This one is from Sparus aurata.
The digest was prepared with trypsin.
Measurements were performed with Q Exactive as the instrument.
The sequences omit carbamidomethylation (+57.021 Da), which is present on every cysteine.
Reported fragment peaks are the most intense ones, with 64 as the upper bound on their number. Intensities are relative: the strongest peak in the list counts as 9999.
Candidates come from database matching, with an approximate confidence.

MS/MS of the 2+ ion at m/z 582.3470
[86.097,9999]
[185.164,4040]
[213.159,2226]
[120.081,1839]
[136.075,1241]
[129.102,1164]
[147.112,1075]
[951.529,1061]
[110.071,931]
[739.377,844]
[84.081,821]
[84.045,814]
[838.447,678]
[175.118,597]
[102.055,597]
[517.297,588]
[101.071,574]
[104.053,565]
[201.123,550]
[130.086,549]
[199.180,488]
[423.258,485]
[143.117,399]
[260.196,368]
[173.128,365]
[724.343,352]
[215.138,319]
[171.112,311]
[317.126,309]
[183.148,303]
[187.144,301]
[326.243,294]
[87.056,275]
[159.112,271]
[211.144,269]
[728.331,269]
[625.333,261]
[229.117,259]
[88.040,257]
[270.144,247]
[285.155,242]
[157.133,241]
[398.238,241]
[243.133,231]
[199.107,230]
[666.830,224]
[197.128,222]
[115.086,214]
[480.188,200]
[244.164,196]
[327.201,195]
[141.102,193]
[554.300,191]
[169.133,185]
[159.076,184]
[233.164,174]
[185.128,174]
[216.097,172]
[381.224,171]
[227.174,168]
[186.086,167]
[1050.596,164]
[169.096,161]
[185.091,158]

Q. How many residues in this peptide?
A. Its length is 10 residues.

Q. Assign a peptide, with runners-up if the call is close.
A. LVLVNAMYLK (0.99)

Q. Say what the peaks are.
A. 147.11 [y(1) +K] | 260.20 [y(2) +L] | 423.26 [y(3) +Y] | 554.30 [y(4) +M] | 625.33 [y(5) +A] | 739.38 [y(6) +N] | 838.45 [y(7) +V] | 951.53 [y(8) +L] | 1050.60 [y(9) +V] | 213.16 [b(2) +LV] | 326.24 [b(3) +L] | 129.10 [y(1)-H2O] | 130.09 [y(1)-NH3] | 185.16 [a(2)] | 186.09 [int NA] | 285.16 [int VNA] | 317.13 [int NAM] | 327.20 [int LVN] | 398.24 [int LVNA] | 480.19 [int NAMY] | 84.08 [Imm-K-NH3] | 86.10 [Imm-L/I] | 87.06 [Imm-N] | 104.05 [Imm-M] | 136.08 [Imm-Y]

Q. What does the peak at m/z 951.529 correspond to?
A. At m/z 951.529 the ion is y(8), which denotes the last 8 residues (LVNAMYLK), charge 1+.